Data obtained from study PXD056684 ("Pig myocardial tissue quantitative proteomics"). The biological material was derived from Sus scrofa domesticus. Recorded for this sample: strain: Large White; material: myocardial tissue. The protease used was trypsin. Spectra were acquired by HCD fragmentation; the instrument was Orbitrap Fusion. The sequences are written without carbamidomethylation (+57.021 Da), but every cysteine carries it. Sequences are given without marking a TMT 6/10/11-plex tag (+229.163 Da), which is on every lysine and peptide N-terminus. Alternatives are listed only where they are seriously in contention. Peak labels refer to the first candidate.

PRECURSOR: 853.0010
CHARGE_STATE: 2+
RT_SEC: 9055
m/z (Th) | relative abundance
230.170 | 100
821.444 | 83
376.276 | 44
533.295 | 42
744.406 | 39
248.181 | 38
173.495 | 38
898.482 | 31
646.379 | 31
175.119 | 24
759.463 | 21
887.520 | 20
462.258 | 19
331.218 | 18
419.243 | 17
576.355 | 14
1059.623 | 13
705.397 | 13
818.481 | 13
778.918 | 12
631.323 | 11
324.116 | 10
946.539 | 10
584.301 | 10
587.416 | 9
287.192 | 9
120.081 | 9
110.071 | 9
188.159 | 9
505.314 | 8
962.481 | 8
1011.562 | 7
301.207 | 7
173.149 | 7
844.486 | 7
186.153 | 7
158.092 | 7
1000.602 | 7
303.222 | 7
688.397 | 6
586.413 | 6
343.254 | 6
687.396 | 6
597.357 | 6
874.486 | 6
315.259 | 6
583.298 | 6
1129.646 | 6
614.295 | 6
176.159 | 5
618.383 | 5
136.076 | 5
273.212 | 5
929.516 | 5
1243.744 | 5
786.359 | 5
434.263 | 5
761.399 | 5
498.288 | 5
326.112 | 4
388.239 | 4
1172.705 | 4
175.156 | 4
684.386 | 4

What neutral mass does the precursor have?
A neutral mass of 1703.987 Da follows from (m/z − 1.00728) × 2.

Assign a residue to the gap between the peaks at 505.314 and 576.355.
The interval measures 71.041 and matches alanine (A), residue mass 71.037.

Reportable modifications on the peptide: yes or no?
No, there is none to report.

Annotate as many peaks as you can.
y1 +K: 376.276
y2 +E: 505.314
y3 +A: 576.355
y4 +E: 705.397
y5 +I: 818.481
y6 +Q: 946.539
y7 +L: 1059.623
y8 +I: 1172.705
y9 +A: 1243.744
b1 +T: 331.218
b2 +M: 462.258
b3 +A: 533.295
b4 +I: 646.379
b5 +L: 759.463
b6 +Q: 887.520
b7 +I: 1000.602
b8 +E: 1129.646
y6-NH3: 929.516
a1: 303.222
a2: 434.263
a4: 618.383
p-NH3++: 844.486
cleaved tag: 230.170

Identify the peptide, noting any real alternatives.
TMAILQIEAEK, firm
Likely interfering peptide: GM(ox)QVSVDIPDMLR, charge 2, m/z 853.44; its peaks: y1 175.119, y3 419.243, y5 631.323, y6 744.406, b7 962.481